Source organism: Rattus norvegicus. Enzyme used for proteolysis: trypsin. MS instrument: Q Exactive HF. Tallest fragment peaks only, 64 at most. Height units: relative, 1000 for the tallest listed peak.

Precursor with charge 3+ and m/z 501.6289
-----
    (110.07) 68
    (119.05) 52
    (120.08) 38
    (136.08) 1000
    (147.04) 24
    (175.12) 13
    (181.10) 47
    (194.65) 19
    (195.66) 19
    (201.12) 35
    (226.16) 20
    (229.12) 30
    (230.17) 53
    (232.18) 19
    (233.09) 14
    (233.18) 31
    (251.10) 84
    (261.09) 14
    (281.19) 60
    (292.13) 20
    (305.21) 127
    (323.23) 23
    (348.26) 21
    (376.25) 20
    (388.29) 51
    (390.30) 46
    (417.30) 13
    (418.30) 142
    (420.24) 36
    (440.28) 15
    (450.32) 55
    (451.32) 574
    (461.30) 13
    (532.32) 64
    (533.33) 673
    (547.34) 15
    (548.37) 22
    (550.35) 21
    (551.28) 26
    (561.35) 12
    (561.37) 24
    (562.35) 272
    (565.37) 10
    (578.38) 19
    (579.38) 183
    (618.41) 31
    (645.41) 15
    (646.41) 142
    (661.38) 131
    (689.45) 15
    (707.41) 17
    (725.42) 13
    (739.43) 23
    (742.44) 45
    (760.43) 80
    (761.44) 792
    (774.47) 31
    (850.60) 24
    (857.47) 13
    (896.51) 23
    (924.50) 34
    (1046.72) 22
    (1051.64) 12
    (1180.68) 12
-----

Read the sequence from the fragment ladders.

A precursor at m/z 501.6289 with charge 3+ means a neutral mass of 1501.865 Da.

y ions, from the C-terminus, starting at water plus a proton (19.018):
y1 451.32: +432.30 = K(+304.21)
y2 579.38: +128.06 = Q
y3 742.44: +163.06 = Y
y4 857.47: +115.03 = D
From the end of the y ladder to the whole peptide (MH+): 645.40 = a gap that this step does not resolve

In the b series, reading runs from the N-terminus and begins at a proton (1.007):
b1 418.30: +417.29 = L/I with the terminal +304.21
b2 533.33: +115.03 = D
b3 646.41: +113.08 = L/I
b4 761.44: +115.03 = D
b5 924.50: +163.06 = Y
From the last b ion up to MH+ less water: 560.36 = a gap that may be K(+304.21) + Q (this step gives no order)

The spectrum matches [TMTpro]-IDIDYQK[TMTpro], whose calculated mass is 1501.864 Da. These steps cannot tell L from I.

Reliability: 99%
Ions assigned:
- 136.08: Imm-Y
- 201.12: DI-CO internal
- 226.16: y1²⁺
- 229.12: DI internal
- 292.13: YQ internal
- 305.21: intact tag
- 390.30: a1
- 418.30: b1
- 451.32: y1
- 533.33: b2
- 561.37: y2-H2O
- 562.35: y2-NH3
- 579.38: y2
- 618.41: a3
- 646.41: b3
- 725.42: y3-NH3
- 742.44: y3
- 761.44: b4
- 857.47: y4
- 896.51: a5
- 924.50: b5